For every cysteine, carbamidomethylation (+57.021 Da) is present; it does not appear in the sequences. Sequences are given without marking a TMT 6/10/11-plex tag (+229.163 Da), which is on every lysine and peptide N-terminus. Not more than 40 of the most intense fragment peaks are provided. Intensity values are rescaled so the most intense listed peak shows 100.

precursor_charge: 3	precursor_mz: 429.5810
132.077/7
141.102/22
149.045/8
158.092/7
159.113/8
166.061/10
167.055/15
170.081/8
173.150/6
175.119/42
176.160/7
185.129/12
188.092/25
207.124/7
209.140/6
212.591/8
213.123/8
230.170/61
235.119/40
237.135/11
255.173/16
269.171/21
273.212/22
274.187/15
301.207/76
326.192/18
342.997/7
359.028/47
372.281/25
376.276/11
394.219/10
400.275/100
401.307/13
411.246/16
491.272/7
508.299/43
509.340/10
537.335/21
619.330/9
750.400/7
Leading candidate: AVHNQPHVR (confidence 99%)
Molecular formula: C53[13C]4H92N19[15N]O14
Theoretical neutral mass: 1285.7206 Da
Backbone bonds with an ion: 8 of 8
Protein's organism: Mus musculus
Order not fixed by the main ion series: none
Ion assignments:
y1-NH3: 158.092
y1: 175.119
int PH-CO: 207.124
int VH-CO: 209.140
tag ion: 230.170
int PH: 235.119
int VH: 237.135
b3²⁺: 269.171
a1: 273.212
y2: 274.187
b1: 301.207
b4²⁺: 326.192
a2: 372.281
y3-NH3: 394.219
b2: 400.275
y3: 411.246
y4-NH3: 491.272
y4: 508.299
a3: 509.340
b3: 537.335
y5-NH3: 619.330
y6: 750.400

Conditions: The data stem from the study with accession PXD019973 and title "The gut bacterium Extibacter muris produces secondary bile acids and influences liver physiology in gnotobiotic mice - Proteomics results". The specimen is from Mus musculus. Experimental condition: material: liver. The proteins underwent trypsin digestion. Instrument = Q Exactive HF.